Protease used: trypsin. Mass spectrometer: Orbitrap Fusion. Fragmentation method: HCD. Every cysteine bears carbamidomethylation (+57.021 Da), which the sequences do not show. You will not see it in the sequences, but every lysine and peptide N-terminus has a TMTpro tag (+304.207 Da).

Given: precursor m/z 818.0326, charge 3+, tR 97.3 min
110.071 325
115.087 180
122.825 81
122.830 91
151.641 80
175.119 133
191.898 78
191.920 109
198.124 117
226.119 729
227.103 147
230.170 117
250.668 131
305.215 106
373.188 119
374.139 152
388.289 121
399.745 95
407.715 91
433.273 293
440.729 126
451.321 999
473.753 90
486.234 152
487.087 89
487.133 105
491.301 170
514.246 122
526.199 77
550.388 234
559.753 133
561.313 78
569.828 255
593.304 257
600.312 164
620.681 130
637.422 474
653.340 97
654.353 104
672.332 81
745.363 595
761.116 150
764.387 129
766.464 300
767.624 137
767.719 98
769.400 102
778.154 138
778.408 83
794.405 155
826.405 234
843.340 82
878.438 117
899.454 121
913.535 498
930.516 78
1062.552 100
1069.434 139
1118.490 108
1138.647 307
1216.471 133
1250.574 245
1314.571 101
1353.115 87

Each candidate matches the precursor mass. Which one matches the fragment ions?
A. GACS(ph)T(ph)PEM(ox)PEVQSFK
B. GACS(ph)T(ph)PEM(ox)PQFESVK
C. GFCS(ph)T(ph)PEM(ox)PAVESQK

The answer is GACS(ph)T(ph)PEM(ox)PQFESVK, option B. b and y ion matches: 5 for A, 9 for B and 1 for C.

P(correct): 99%
Identified fragments: 305.215 intact tag, 373.188 int PQF, 374.139 int PEM(ox), 433.273 b2, 451.321 y1, 550.388 y2, 561.313 y7-NH3²⁺, 569.828 y7²⁺, 593.304 b3, 637.422 y3, 766.464 y4, 843.340 b5-H3PO4, 913.535 y5, 1069.434 b7-H3PO4, 1138.647 y7, 1216.471 b8-H3PO4